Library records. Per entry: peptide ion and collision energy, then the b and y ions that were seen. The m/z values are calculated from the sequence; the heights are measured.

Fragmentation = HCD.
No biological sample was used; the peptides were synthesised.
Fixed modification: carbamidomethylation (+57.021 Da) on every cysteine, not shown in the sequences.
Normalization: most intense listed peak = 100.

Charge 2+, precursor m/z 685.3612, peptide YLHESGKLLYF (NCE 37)
166.086 86 y1+
277.155 23 b2+
329.150 81 y2+
344.158 6 b6++
408.206 20 b7++
414.214 100 b3+
442.234 20 y3+
464.748 19 b8++
543.256 38 b4+
547.287 15 y9++
630.288 17 b5+
687.310 19 b6+
815.405 40 b7+
827.466 7 y7+
928.489 32 b8+
1041.573 17 b9+
1093.568 6 y9+

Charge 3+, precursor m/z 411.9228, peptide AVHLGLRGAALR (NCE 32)
171.113 5 b2+
175.119 16 y1+
288.203 1 y2+
308.172 12 b3+
359.240 3 y3+
378.746 2 y7++
407.256 56 y8++
421.256 2 b4+
430.277 1 y4+
463.798 100 y9++
487.299 10 y5+
532.328 65 y10++
581.862 4 y11++

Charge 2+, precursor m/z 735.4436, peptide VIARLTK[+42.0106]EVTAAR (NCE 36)
175.119 100 y1+
213.160 52 b2+
418.241 12 y4+
440.298 20 b4+
477.293 37 b8++
517.309 50 y5+
553.382 10 b5+
577.351 19 b10++
646.352 18 y6+
816.457 39 y7+
824.535 14 b7+
917.505 53 y8+
953.578 77 b8+
1030.589 71 y9+
1052.646 36 b9+
1224.731 20 b11+
1295.768 20 b12+

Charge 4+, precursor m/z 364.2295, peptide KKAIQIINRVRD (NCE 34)
129.102 27 b2++
134.045 3 y1+
195.111 2 y3++
221.163 2 b4++
257.197 2 b2+
273.161 3 y4++
290.146 4 y2+
328.234 6 b3+
330.183 22 y5++
386.725 100 y6++
389.214 6 y3+
442.605 1 y11+++
443.267 100 y7++
507.296 27 y8++
563.838 4 y9++
599.357 7 y10++

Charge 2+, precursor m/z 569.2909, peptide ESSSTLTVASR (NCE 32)
175.119 9 y1+
217.082 8 b2+
262.151 9 y2+
333.188 30 y3+
432.257 33 y4+
533.304 100 y5+
646.388 67 y6+
747.436 46 y7+
834.468 37 y8+
921.500 40 y9+
1008.532 7 y10+

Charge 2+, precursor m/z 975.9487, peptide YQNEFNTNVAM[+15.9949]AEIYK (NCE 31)
147.113 17 y1+
292.129 100 b2+
310.176 52 y2+
406.172 32 b3+
423.260 26 y3+
535.215 31 b4+
552.303 21 y4+
623.340 32 y5+
682.283 8 b5+
770.375 24 y6+
796.326 5 b6+
841.412 69 y7+
897.374 3 b7+
940.481 21 y8+
1011.417 1 b8+
1054.524 28 y9+
1110.485 5 b9+
1155.571 32 y10+
1269.614 41 y11+
1416.683 29 y12+
1545.725 8 y13+
1659.768 10 y14+

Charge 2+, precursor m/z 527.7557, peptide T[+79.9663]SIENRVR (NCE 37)
175.119 39 y1+
272.669 44 y4++
274.187 8 y2+
337.191 7 y5++
393.733 10 y6++
430.288 2 y3+
437.249 100 y7++
544.331 7 y4+
673.374 12 y5+
786.458 4 y6+
873.490 3 y7+

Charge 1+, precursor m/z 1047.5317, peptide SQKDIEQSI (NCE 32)
132.102 2 y1+
216.098 28 b2+
219.134 3 y2+
344.193 12 b3+
347.193 5 y3+
459.220 100 b4+
572.304 62 b5+
701.346 50 b6+
829.405 24 b7+
832.441 29 y7+
916.437 15 b8+

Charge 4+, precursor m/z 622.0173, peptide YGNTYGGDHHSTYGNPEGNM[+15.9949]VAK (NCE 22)
147.113 2 y1+
218.150 2 y2+
221.092 2 b2+
318.163 1 y6++
335.135 2 b3+
431.210 71 y8++
436.183 2 b4+
504.204 1 b14+++
542.219 11 b15+++
574.569 2 b16+++
578.297 2 y5+
635.318 43 y6+
645.760 2 b12++
723.617 3 b20+++
727.292 2 b13++
755.803 9 b14++
764.361 5 y7+
774.666 2 y22+++
812.824 100 b15++
861.413 8 y8+
925.872 1 b17++

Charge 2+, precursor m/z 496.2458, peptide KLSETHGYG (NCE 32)
239.103 14 y2+
242.186 12 b2+
296.124 6 y3+
348.687 35 b6++
377.198 48 b7++
433.183 40 y4+
458.261 5 b4+
458.730 10 b8++
534.231 25 y5+
559.309 9 b5+
663.273 10 y6+
696.367 17 b6+
750.305 100 y7+
753.389 19 b7+
863.389 65 y8+

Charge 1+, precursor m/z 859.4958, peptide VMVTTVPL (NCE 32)
229.155 83 y2+
231.116 97 b2+
328.223 10 y3+
330.185 100 b3+
431.232 25 b4+
532.280 42 b5+
631.348 7 b6+

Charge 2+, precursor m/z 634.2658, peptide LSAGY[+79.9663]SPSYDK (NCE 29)
147.113 5 y1+
201.123 37 b2+
262.140 9 y2+
329.182 1 b4+
425.203 8 y3+
498.689 25 y8++
512.235 4 y4+
534.208 70 y9++
572.212 3 b5+
577.724 18 y10++
609.288 38 y5+
659.244 1 b6+
696.320 33 y6+
939.350 28 y7+
996.371 100 y8+
1067.408 97 y9+
1154.440 57 y10+